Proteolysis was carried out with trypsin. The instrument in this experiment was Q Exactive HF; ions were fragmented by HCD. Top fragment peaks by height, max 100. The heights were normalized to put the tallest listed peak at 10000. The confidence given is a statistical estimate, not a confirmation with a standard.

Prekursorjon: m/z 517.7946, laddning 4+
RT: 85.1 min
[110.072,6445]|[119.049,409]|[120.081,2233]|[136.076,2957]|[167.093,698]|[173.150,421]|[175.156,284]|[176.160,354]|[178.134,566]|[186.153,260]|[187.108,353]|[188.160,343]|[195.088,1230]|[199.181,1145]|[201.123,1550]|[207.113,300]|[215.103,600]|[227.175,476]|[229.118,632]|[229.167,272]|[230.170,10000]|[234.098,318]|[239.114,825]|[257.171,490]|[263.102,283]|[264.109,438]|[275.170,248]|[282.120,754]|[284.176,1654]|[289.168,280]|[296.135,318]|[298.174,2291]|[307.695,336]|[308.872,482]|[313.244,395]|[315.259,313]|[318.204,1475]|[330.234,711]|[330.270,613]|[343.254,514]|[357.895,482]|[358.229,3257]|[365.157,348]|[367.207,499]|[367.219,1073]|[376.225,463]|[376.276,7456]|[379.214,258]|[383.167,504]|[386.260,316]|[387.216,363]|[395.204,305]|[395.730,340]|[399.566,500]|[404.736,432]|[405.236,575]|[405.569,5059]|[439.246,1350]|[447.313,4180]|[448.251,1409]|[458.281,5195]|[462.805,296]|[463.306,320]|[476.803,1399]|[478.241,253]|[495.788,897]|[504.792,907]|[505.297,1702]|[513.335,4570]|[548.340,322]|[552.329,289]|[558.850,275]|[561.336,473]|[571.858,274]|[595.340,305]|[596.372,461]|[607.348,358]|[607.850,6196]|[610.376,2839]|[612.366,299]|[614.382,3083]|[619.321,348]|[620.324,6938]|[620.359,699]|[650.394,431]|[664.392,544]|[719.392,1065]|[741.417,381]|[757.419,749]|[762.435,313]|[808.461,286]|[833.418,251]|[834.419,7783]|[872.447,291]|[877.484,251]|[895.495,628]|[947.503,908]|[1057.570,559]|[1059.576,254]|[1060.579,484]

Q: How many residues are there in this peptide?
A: Residue count: 14.

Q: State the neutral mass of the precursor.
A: 2067.149 Da, calculated as (m/z − 1.00728) × 4.

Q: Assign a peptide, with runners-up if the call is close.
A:
1) [+229.1629]-QFDVDILISGHTHK[+229.1629], near certain, 99%

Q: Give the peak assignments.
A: {"230.170": "tag ion", "834.419": "b5", "376.276": "y1", "620.324": "b3", "110.072": "immonium H", "513.335": "y2", "358.229": "b1", "614.382": "y3", "120.081": "immonium F", "505.297": "b2", "201.123": "int IS", "448.251": "y6++", "439.246": "y6-H2O++", "195.088": "int GH", "199.181": "int IL-CO", "367.219": "y4-H2O++", "719.392": "b4", "947.503": "b6", "504.792": "y7++", "495.788": "y7-H2O++", "239.114": "int HT", "282.120": "int SGH", "330.234": "a1", "167.093": "int GH-CO", "229.118": "int DI", "895.495": "y6", "215.103": "int DV", "383.167": "int SGHT", "257.171": "y2++", "1060.579": "b7", "227.175": "int IL", "561.336": "y8++", "376.225": "y4++", "596.372": "y3-H2O", "264.109": "int SGH-H2O", "404.736": "y5++", "187.108": "int DV-CO", "395.730": "y5-H2O++", "307.695": "y3++", "296.135": "int GHT", "395.204": "int ISGH", "552.329": "y8-H2O++", "808.461": "y5", "263.102": "int FD", "877.484": "y6-H2O"}